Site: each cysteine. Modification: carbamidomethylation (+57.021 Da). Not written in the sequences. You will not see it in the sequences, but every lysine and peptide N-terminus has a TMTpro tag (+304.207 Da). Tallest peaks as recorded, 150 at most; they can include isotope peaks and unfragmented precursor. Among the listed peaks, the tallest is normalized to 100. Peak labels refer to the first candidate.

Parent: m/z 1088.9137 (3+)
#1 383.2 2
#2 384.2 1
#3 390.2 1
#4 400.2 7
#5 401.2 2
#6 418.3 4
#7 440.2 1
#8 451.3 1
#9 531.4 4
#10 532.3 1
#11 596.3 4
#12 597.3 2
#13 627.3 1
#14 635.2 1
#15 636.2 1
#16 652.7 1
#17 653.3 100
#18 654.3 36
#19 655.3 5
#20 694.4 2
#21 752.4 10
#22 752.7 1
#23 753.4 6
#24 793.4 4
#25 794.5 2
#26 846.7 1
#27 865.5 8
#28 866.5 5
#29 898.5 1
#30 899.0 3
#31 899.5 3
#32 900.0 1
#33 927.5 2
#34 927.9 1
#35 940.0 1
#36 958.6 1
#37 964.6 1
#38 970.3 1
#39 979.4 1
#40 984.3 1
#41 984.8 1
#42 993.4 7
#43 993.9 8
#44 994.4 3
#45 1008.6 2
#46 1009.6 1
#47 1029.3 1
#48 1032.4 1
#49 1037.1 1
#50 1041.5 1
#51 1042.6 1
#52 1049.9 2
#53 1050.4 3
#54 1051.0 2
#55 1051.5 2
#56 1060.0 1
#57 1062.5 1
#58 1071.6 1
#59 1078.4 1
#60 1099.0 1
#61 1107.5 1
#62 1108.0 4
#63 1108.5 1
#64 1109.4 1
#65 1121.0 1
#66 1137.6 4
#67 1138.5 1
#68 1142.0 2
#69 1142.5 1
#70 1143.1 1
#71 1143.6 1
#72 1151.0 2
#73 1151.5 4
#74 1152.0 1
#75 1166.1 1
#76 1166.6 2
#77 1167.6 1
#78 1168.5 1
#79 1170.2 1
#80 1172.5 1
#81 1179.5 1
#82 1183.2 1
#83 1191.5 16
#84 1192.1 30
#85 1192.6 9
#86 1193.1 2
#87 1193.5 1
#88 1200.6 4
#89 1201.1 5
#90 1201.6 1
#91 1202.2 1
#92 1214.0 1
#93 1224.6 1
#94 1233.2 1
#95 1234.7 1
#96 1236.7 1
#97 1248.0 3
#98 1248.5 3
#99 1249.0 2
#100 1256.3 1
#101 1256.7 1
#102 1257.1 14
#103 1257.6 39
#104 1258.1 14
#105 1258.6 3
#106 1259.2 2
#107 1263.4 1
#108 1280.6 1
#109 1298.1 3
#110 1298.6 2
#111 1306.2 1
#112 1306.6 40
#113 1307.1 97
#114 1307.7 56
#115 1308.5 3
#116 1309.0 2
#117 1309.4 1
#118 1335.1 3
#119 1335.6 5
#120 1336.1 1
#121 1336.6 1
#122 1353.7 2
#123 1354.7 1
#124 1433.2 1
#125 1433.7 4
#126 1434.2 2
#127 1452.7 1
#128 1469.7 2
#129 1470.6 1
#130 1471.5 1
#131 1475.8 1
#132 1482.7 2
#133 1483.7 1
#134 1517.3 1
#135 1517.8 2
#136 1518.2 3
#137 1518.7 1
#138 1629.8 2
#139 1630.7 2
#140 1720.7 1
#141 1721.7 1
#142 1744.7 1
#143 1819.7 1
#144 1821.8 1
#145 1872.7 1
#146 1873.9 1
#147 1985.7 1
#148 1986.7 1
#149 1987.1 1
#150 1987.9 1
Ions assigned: 400.2 y4 | 596.3 y6 | 653.3 y7 | 752.4 y8 | 865.5 y9 | 418.3 b1 | 531.4 b2 | 793.4 b4 | 1137.6 b8 | 1629.8 b12 | 993.9 b15++ | 1108.0 b17++ | 1151.5 b18++ | 1201.1 b19++ | 1257.6 b20++ | 1307.1 b21++ | 1335.1 b22++ | 1517.8 b26++ | 383.2 y4-NH3 | 1191.5 b19-H2O++ | 1248.0 b20-H2O++ | 384.2 y4-NH3 iso1 | 401.2 y4 iso1 | 532.3 b2 iso1 | 597.3 y6 iso1 | 654.3 y7 iso1 | 794.5 b4 iso1 | 866.5 y9 iso1 | 1138.5 b8 iso1 | 1630.7 b12 iso1
Assignment: IIYVGSAESEEFDQILDSVLVGPVPAGR
Certainty: 0.99
Calculated monoisotopic mass: 3263.7250 Da
Precursor mass error: -1.8 ppm
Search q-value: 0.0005
Protein: Histone chaperone ASF1B (ASF1B, Q9NVP2)
Protein positions: 42-69

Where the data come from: The biological material was derived from Homo sapiens. Sample conditions: strain: Ramos; material: cells; extract: streptavidin enrichment of probe-labelled proteins (protein-directed ABPP); method: TMT multiplex, MS3, Orbitrap; multiplexed conditions: DMSO or competitors FWG-1A, FWG-1B, FWG-2A, FWG-2B (50 µM, 3 h) followed by alkyne probes FWG-3A, FWG-3B, FWG-4A, FWG-4B (10 µM, 1 h); fraction: 08. The protein sample was treated with trypsin for digestion. Fragmentation mode: CID. Fragment m/z values are accurate only to about 0.5.